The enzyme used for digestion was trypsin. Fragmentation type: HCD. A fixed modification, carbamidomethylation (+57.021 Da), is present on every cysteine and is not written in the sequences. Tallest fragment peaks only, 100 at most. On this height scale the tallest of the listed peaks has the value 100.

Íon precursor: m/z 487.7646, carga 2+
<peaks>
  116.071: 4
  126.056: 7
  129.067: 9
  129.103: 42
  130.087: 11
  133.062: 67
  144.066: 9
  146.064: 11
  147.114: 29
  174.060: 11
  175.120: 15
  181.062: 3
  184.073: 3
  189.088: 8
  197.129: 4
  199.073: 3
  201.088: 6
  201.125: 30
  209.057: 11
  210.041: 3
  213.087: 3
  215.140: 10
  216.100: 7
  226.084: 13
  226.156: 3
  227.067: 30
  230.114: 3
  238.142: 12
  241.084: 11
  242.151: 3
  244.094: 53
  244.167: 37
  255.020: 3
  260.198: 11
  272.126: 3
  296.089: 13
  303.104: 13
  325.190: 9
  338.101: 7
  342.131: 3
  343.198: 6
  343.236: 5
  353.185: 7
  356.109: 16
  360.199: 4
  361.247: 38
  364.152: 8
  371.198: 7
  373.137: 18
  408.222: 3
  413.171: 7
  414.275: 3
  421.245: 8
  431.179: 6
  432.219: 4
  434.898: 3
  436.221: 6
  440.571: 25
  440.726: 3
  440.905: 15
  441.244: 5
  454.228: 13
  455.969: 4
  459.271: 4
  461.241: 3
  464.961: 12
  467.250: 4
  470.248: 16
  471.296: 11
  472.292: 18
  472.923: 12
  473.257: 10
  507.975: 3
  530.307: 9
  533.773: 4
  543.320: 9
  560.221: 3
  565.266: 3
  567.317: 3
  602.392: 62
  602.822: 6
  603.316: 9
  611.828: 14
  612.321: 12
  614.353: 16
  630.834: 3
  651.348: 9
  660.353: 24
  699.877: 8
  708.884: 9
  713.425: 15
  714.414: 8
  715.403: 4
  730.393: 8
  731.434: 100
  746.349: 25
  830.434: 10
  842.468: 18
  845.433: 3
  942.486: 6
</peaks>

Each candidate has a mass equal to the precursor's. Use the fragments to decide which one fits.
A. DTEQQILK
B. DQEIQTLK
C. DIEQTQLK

B - DQEIQTLK. Per candidate, the matched b and y ions number 2 for A, 7 for B and 2 for C.

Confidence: 0.98
Matched peaks: 129.103: y1-H2O+, 130.087: y1-NH3+, 147.114: y1+, 216.100: a2+, 226.084: b2-H2O+, 227.067: b2-NH3+, 244.094: b2+, 260.198: y2+, 325.190: internal IQT-H2O, 343.198: internal IQT, 343.236: y3-H2O+, 353.185: internal QEI-H2O, 356.109: b3-NH3+, 361.247: y3+, 371.198: internal QEI, 373.137: b3+, 421.245: y7-H2O++, 471.296: y4-H2O+, 602.392: y5+, 713.425: y6-H2O+, 714.414: y6-NH3+, 731.434: y6+, 842.468: y7-NH3+